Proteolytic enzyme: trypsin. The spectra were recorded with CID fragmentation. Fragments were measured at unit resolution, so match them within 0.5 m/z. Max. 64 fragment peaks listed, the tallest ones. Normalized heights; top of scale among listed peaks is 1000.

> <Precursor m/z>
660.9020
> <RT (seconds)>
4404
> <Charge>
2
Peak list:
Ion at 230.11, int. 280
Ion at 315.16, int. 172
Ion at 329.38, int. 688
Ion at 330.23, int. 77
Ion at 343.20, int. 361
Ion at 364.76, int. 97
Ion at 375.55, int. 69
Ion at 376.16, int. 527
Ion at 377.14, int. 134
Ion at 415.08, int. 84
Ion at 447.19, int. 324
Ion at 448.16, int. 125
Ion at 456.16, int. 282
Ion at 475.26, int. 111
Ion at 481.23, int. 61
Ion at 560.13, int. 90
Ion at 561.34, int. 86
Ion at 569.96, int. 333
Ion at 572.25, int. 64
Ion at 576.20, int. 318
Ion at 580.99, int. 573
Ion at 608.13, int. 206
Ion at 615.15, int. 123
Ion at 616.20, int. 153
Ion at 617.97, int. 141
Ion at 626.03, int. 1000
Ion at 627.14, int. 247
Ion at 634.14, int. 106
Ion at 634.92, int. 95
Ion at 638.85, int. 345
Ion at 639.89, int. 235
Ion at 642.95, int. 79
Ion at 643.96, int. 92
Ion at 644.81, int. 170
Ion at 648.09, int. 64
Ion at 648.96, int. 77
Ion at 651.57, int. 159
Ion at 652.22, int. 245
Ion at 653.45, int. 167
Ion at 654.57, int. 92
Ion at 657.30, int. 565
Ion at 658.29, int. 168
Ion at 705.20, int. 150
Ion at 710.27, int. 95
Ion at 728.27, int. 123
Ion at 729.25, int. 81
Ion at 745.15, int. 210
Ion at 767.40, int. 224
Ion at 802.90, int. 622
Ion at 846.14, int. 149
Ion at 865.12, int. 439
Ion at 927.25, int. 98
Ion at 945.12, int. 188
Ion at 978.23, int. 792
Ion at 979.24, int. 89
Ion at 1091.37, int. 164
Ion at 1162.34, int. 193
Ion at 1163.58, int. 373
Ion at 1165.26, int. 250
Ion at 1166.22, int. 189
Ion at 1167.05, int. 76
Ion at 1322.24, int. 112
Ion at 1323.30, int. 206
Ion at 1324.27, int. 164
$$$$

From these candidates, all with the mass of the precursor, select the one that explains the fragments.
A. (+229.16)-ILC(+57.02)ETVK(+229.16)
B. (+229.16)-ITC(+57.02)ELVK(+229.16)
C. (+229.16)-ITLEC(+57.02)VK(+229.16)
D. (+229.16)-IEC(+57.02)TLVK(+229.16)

Pick A, (+229.16)-ILC(+57.02)ETVK(+229.16). Matching the b and y ions to the spectrum gives 12 for A, 6 for B, 7 for C and 6 for D.

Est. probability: 99%
Peak identities:
* 315.16 = a1
* 343.20 = b1
* 376.16 = y1
* 377.14 = y1 13C
* 456.16 = b2
* 475.26 = y2
* 576.20 = y3
* 616.20 = b3
* 651.57 = p-H2O^2
* 705.20 = y4
* 745.15 = b4
* 846.14 = b5
* 865.12 = y5
* 927.25 = b6-H2O
* 978.23 = y6
* 979.24 = y6 13C